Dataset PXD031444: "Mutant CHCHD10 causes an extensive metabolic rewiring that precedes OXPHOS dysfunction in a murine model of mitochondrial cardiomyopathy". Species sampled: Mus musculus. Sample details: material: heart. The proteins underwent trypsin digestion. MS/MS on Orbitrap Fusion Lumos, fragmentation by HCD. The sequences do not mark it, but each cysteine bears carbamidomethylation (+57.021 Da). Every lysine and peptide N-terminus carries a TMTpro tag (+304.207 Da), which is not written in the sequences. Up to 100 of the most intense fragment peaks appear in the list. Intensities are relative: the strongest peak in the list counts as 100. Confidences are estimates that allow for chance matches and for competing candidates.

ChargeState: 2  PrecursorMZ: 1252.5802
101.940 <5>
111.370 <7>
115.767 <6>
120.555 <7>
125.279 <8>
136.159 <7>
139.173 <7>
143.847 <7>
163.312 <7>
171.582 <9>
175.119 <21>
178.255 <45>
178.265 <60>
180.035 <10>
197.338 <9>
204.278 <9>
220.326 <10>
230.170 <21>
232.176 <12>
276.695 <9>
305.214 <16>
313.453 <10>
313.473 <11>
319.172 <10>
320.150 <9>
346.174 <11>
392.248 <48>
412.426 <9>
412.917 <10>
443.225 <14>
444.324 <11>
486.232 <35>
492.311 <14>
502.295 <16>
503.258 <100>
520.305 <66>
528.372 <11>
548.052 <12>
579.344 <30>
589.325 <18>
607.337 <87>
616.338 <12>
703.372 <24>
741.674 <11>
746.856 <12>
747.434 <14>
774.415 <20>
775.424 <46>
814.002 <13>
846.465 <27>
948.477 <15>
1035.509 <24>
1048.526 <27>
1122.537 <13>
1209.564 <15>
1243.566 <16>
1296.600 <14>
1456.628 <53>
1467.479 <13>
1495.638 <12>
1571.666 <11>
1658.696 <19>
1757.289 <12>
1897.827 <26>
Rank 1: SQSPAASDCSSSSSSASLPSSGR (0.99)
PTMs: only the fixed ones | Formula: C91[13C]7H163N29[15N]2O43S | Theoretical neutral mass: 2503.1417 Da | Error: +1.6 ppm | Intensity explained: 66% | Backbone bonds with an ion: 18 of 22 | Taxon: Mus musculus | Observed mass: 2503.146 Da | Stretches of unproven order: P4-A5, P19-S20, S21-G22
Ions assigned:
m/z 175.119: y1+
m/z 319.172: y3+
m/z 503.258: y5+
m/z 616.338: y6+
m/z 703.372: y7+
m/z 774.415: y8+
m/z 948.477: y10+
m/z 1035.509: y11+
m/z 1122.537: y12+
m/z 1209.564: y13+
m/z 1296.600: y14+
m/z 1456.628: y15+
m/z 1571.666: y16+
m/z 1658.696: y17+
m/z 1897.827: y20+
m/z 392.248: b1+
m/z 520.305: b2+
m/z 607.337: b3+
m/z 775.424: b5+
m/z 846.465: b6+
m/z 1048.526: b8+
m/z 486.232: y5-NH3+
m/z 502.295: b2-H2O+
m/z 589.325: b3-H2O+
m/z 492.311: a2+
m/z 579.344: a3+
m/z 747.434: a5+
m/z 1243.566: precursor-H2O++
m/z 305.214: tag ion